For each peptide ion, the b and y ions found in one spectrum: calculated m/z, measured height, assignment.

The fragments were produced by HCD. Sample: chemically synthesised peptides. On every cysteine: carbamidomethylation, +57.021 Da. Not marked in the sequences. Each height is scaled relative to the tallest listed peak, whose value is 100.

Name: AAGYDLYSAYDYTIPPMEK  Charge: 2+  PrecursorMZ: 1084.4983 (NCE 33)
-----
143.081 2% [b2],
147.113 1% [y1],
200.103 3% [b3],
276.155 3% [y2],
363.166 1% [b4],
407.196 3% [y3],
478.193 4% [b5],
504.249 14% [y4],
547.265 1% [y9++],
591.277 3% [b6],
601.301 100% [y5],
714.385 3% [y6],
754.341 1% [b7],
815.433 1% [y7],
841.373 1% [b8],
912.410 1% [b9],
978.496 2% [y8],
1075.473 1% [b10],
1093.523 1% [y9],
1190.500 1% [b11],
1256.587 2% [y10],
1327.624 1% [y11],
1414.656 3% [y12],
1577.719 1% [y13],
1690.803 1% [y14],
1805.830 1% [y15]
-----

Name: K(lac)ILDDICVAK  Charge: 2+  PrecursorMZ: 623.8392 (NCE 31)
-----
147.113 76% [y1],
218.150 75% [y2],
314.207 100% [b2],
317.218 26% [y3],
427.292 20% [b3],
477.249 7% [y4],
542.318 12% [b4],
657.345 15% [b5],
770.429 6% [b6],
820.387 1% [y7],
930.460 2% [b7]
-----

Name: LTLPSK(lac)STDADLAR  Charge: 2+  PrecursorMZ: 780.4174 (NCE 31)
-----
175.119 37% [y1],
215.139 44% [b2],
246.156 6% [y2],
328.223 1% [b3],
359.240 13% [y3],
474.267 3% [y4],
512.308 1% [b5],
524.767 3% [y9++],
545.304 16% [y5],
568.283 2% [y10++],
616.810 82% [y11++],
660.331 13% [y6],
673.352 29% [y12++],
712.424 1% [b6],
761.379 100% [y7],
848.411 40% [y8],
1048.527 9% [y9],
1135.559 28% [y10],
1201.595 1% [b11],
1232.612 70% [y11],
1385.716 1% [b13]
-----

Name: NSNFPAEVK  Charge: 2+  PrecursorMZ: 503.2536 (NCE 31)
-----
147.113 100% [y1],
202.082 41% [b2],
246.181 44% [y2],
272.160 9% [y5++],
316.125 13% [b3],
345.695 2% [y6++],
375.224 8% [y3],
446.232 5% [y8++],
446.261 6% [y4],
463.194 9% [b4],
543.314 76% [y5],
690.382 22% [y6],
760.326 1% [b7],
804.425 21% [y7],
859.394 1% [b8],
891.457 20% [y8]
-----

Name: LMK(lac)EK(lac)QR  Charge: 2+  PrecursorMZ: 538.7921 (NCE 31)
-----
175.119 24% [y1],
245.132 13% [b2],
303.178 10% [y2],
387.707 1% [b5++],
416.730 28% [y5++],
445.248 12% [b3],
451.736 1% [b6++],
482.250 26% [y6++],
503.294 25% [y3],
574.291 2% [b4],
632.336 54% [y4],
774.407 1% [b5],
832.452 100% [y5],
902.465 1% [b6],
963.493 28% [y6]
-----